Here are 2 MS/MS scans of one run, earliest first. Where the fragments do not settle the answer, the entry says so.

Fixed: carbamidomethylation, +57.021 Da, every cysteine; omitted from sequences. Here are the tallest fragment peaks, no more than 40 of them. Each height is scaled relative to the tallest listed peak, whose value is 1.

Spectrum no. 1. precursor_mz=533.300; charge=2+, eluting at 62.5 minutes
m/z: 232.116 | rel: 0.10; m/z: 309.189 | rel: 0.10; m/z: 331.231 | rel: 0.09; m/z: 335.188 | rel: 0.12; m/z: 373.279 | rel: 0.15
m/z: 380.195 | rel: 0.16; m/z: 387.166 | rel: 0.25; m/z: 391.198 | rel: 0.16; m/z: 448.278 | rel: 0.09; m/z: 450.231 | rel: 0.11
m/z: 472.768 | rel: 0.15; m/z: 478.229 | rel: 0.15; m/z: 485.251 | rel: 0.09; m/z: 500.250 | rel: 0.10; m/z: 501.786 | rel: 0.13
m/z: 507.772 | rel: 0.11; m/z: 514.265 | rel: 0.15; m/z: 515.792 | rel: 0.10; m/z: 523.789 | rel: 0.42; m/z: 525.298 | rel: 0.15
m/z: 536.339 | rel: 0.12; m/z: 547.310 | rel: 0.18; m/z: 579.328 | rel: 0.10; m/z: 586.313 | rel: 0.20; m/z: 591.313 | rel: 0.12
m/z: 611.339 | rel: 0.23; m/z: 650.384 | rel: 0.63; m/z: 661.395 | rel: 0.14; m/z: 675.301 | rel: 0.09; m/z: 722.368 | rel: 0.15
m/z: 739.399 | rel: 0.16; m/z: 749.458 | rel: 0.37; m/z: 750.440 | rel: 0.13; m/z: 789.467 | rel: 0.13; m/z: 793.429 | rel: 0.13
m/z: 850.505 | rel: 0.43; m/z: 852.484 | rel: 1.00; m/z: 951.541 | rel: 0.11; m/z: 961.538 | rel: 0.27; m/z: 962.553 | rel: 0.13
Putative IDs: {"NVLQYLTSK": 0.98}
Modified residues: none | Monoisotopic mass: 1064.5866 Da | Bonds covered: 6 of 8 | Protein match: Phosphoribosylaminoimidazole-succinocarboxamide synthase (purC, A5FGB9) | Observed mass: 1064.585 Da
Peak identities:
y_3: 335.188
y_4: 448.278
y_5: 611.339
y_6: 739.399
y_7: 852.484
y_8: 951.541
y_6-NH3: 722.368
b_3-H2O: 309.189

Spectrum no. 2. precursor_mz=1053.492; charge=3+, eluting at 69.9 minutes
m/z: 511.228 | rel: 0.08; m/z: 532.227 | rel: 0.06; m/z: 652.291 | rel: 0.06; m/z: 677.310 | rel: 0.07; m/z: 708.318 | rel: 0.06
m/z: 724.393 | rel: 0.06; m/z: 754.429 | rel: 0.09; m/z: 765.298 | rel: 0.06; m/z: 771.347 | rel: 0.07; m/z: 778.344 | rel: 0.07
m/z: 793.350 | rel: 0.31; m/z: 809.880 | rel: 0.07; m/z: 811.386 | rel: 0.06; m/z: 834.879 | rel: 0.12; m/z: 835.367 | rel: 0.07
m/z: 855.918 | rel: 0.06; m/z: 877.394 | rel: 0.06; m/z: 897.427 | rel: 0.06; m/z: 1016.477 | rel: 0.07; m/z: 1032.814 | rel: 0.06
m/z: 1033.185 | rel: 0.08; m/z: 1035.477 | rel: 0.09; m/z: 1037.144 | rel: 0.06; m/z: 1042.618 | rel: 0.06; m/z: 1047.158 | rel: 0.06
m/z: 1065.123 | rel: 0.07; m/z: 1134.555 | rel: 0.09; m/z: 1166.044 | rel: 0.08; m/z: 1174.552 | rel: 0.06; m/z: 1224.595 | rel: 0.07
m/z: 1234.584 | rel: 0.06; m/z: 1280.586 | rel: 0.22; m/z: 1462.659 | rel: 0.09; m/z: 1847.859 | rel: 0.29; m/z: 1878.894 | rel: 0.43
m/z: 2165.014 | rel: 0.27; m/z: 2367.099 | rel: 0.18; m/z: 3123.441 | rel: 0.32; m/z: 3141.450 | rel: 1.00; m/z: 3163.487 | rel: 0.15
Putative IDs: none found
Observed mass: 3157.454 Da

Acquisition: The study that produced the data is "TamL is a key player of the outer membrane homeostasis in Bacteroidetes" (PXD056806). The sample originates from Flavobacterium johnsoniae. Sample details: medium: CYE medium. The digesting enzyme was trypsin. Instrument | timsTOF Pro.